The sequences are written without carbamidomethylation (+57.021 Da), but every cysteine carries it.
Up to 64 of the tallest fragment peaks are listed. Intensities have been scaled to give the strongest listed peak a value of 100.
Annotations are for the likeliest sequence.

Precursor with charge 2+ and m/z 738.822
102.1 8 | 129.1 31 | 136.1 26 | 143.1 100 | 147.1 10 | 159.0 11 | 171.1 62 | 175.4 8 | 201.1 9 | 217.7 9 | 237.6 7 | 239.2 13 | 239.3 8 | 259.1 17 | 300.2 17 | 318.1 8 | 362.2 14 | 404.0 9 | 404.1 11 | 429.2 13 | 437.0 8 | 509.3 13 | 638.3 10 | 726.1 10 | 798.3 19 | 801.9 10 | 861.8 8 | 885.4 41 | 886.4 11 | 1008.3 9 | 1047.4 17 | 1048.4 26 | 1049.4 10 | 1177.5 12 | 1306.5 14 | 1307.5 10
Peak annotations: none
Match: unidentified
Measured neutral mass: 1475.629 Da

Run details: organism=Homo sapiens. Acquired on Q Exactive. Expect fragment mass errors of up to 0.5 m/z.